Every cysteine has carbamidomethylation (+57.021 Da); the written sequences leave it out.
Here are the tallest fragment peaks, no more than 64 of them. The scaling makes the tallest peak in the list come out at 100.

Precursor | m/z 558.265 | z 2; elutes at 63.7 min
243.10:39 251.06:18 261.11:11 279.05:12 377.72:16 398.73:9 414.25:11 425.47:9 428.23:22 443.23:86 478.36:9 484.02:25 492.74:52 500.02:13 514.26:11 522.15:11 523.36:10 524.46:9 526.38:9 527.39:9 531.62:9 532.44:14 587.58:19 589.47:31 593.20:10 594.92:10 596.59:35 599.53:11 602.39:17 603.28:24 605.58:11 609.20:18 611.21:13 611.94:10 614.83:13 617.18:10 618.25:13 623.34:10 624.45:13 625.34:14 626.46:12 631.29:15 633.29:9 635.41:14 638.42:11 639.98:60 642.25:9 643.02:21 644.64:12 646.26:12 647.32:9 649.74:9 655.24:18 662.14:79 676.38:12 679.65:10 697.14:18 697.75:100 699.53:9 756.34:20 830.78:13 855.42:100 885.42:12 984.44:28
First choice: DDPDKNAVEL
Reliability: very strong
Modifications: none
Chemical formula: C46H74N12O20
Calculated mass: 1114.5142 Da
Share of listed intensity explained: 24%
Cleavages seen: 5 of 9
Fragment assignments: {"261.11": "y2", "443.23": "b4", "492.74": "b9++", "756.34": "b7", "855.42": "b8", "885.42": "y8", "984.44": "b9"}

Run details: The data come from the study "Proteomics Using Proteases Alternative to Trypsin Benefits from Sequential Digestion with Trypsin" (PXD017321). Taxonomy: Schizosaccharomyces pombe OY26. Conditions of this sample: strain: oy26; material: whole cell lysate; extract: in-gel digest with AspN. Proteolysis was carried out with Asp-N. Run on LTQ Orbitrap Elite, fragmented with CID. Expect fragment mass errors of up to 0.5 m/z.